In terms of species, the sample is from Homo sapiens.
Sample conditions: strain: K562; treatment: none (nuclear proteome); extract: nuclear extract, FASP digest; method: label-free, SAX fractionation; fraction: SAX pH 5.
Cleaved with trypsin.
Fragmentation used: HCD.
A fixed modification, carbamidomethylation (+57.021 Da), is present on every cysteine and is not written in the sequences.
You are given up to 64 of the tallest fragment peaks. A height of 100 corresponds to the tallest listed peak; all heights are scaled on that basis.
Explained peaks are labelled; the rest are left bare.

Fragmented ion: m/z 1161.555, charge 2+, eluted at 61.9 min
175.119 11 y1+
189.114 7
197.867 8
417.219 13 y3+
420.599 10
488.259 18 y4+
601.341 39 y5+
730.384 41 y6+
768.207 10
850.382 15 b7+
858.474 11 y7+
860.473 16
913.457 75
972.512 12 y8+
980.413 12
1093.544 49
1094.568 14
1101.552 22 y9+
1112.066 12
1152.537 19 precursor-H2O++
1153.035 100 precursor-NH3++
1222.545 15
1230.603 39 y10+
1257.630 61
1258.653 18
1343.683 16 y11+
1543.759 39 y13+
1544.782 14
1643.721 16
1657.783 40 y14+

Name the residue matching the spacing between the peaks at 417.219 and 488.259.
The residue mass of alanine (A) is 71.037, which matches the gap of 71.040.

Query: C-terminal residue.
Residue: arginine (R).

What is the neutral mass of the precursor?
2321.095 Da; that is (m/z − 1.00728) times 2.

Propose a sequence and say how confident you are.
KFEEMNAELEENKELAQNR, 99%

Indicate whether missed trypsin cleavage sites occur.
Cleavage did not occur after K1 and K13; the total is 2.

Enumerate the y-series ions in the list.
y1, y3, y4, y5, y6, y7, y8, y9, y10, y11, y13 and y14.

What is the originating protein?
E3 ubiquitin-protein ligase BRE1A (RNF20, Q5VTR2), residues 324 to 342.

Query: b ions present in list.
b7.